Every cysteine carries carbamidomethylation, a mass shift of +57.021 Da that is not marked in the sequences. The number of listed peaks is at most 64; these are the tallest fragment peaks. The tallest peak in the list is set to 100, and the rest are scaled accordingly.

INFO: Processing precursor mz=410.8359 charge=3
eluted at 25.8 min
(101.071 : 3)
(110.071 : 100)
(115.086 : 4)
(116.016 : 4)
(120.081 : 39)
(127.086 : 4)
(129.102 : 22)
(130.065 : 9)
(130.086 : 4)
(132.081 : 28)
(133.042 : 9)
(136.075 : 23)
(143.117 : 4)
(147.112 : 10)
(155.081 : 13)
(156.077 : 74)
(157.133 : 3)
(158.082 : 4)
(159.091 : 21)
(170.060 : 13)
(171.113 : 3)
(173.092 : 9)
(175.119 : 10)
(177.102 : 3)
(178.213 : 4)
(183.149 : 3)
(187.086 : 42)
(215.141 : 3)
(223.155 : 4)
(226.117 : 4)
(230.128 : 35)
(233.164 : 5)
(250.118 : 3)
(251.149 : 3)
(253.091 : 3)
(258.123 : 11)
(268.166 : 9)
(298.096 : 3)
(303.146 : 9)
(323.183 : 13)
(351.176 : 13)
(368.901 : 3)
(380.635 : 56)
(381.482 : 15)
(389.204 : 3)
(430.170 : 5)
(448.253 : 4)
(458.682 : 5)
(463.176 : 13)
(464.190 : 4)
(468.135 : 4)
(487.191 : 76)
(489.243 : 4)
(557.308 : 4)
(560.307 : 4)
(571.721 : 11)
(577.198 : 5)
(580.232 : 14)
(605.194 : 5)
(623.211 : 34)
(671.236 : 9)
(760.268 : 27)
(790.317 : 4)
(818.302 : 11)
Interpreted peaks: 173.09 = y2 +GP, 430.17 = b5, 155.08 = y2-18, 226.12 = y3-18, 101.07 = a2
Candidate: AGGEDAGAGGEDAGP
Certainty: 35%

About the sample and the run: Sample details: run type: standard; material: synthetic tryptic peptide pool. MS2 spectra: HCD, acquired on Orbitrap Fusion ETD. The peptides are synthetic standards.